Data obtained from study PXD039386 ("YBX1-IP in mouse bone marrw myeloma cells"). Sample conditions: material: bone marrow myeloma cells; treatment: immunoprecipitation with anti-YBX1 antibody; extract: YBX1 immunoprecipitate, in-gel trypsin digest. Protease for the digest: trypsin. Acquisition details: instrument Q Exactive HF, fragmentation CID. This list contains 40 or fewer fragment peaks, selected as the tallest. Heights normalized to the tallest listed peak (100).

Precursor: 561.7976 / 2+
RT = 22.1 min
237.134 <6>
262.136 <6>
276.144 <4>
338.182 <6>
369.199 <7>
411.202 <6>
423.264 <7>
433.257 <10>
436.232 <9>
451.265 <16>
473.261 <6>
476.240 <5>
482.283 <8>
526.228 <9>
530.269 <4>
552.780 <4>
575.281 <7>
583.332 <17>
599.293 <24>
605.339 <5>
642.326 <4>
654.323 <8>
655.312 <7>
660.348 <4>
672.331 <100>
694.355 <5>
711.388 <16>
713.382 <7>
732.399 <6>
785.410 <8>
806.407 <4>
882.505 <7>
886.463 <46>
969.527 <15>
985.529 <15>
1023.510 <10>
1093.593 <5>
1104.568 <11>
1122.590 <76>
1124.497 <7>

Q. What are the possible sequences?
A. HVTIPGQQDK, 99%

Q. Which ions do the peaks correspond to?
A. 237.13 = b2, 262.14 = y2, 338.18 = b3, 433.26 = b4-H2O, 451.27 = b4, 526.23 = int(PGQQD), 575.28 = y5, 605.34 = b6, 654.32 = y6-H2O, 655.31 = y6-NH3, 672.33 = y6, 785.41 = y7, 886.46 = y8, 985.53 = y9, 1122.59 = p

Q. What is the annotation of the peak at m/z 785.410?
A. The ion at m/z 785.410 is y7, corresponding to the last 7 residues (IPGQQDK), charge 1+.

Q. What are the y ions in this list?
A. y2, y5, y6, y7, y8 and y9.